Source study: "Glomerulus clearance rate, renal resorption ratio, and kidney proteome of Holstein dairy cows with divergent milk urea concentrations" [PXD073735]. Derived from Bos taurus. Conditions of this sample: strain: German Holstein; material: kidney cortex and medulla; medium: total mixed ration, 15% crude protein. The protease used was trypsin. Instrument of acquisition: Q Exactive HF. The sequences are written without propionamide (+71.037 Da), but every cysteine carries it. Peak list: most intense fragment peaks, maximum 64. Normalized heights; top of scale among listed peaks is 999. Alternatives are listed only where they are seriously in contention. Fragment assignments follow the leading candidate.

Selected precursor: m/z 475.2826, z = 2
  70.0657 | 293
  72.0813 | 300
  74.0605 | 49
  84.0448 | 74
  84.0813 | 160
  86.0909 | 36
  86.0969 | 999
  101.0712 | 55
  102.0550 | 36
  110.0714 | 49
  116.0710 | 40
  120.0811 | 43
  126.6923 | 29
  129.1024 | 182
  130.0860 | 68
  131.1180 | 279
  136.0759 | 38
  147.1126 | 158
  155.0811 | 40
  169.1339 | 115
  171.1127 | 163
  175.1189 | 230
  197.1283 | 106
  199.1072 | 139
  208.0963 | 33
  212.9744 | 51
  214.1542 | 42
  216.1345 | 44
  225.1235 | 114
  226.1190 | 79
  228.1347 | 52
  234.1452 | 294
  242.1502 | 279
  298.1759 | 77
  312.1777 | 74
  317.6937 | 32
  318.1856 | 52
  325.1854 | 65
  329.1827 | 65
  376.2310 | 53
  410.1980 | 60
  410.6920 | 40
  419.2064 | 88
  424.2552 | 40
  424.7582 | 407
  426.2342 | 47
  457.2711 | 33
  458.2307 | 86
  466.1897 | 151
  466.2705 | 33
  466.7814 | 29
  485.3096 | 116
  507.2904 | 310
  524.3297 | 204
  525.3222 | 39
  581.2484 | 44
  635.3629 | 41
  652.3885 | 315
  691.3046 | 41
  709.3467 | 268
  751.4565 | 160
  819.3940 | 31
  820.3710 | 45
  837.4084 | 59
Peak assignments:
| m/z | ion |
|---|---|
| 175.1189 | y1 +R |
| 312.1777 | y2 +H |
| 524.3297 | y4 +VI |
| 652.3885 | y5 +Q |
| 751.4565 | y6 +V |
| 376.2310 | y6++ |
| 424.7582 | y7++ +P |
| 199.1072 | b2 +TP |
| 298.1759 | b3 +V |
| 426.2342 | b4 +Q |
| 635.3629 | y5-NH3 |
| 318.1856 | y5-NH3++ |
| 507.2904 | b5-H2O |
| 74.0605 | a1 |
| 171.1127 | a2 |
| 169.1339 | internal PV-CO |
| 197.1283 | internal PV |
| 228.1347 | internal VQ |
| 325.1854 | internal PVQ |
| 424.2552 | internal PVQV |
| 70.0657 | imm P |
| 72.0813 | imm V |
| 84.0448 | imm Q-NH3 |
| 86.0969 | imm L/I |
| 101.0712 | imm Q |
| 110.0714 | imm H |
Match: TPVQVIHR
Chance of being right: 99%
Mods: none; Molecular formula: C42H72N14O11; Matched intensity: 57%; Bonds covered: 6 of 7; Measured neutral mass: 948.551 Da